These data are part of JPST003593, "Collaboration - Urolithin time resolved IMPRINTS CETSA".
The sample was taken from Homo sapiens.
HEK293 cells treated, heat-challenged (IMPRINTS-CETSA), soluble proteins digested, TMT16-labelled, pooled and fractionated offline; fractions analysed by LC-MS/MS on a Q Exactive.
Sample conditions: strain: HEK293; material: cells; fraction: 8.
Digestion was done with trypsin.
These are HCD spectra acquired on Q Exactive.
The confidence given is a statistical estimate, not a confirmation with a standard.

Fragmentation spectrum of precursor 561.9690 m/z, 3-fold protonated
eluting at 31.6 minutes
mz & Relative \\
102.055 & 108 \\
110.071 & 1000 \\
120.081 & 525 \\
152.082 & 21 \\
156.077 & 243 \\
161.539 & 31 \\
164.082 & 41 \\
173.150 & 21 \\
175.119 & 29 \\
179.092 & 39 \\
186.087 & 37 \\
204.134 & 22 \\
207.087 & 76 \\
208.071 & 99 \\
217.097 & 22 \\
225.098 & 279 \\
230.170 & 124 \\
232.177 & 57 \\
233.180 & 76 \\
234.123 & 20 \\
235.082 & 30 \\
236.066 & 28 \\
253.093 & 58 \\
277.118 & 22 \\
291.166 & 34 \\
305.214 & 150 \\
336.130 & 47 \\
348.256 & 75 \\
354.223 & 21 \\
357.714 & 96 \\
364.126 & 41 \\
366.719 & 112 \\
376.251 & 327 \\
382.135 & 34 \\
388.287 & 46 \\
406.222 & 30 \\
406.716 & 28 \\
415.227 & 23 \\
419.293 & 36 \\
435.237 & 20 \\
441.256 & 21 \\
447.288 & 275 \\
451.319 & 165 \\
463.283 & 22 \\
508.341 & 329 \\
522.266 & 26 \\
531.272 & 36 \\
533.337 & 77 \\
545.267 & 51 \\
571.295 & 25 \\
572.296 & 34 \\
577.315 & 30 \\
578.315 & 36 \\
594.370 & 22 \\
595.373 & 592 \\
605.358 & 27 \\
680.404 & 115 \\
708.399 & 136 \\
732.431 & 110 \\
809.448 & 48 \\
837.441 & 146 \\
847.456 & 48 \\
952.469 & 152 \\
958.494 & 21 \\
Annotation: 451.319: y1, 508.341: y2, 595.373: y3, 732.431: y4, 366.719: y4++, 847.456: y5, 376.251: b1, 447.288: b2, 708.399: b4, 837.441: b5, 952.469: b6, 545.267: b7++, 357.714: y4-H2O++, 415.227: y5-H2O++, 958.494: y6-H2O, 348.256: a1, 419.293: a2, 533.337: a3, 680.404: a4, 809.448: a5, 186.087: int. AN, 207.087: int. HS-H2O, 225.098: int. HS, 253.093: int. N[+0.9840]H, 277.118: int. FE, 364.126: int. EN[+0.9840]H-H2O, 382.135: int. EN[+0.9840]H, 102.055: immonium E, 110.071: immonium H, 120.081: immonium F, 305.214: intact tag
Candidate peptides:
* [+304.2071]-AANFEN[+0.9840]HSGK[+304.2071]	99%
PTMs: a TMTpro tag on the N-terminus, deamidation on N6 and a TMTpro tag on K10; Elemental formula: C61[13C]14H116N16[15N]4O23; Precursor mass error: -1.3 ppm; Cleavages seen: 8 of 9; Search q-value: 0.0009; Species: Homo sapiens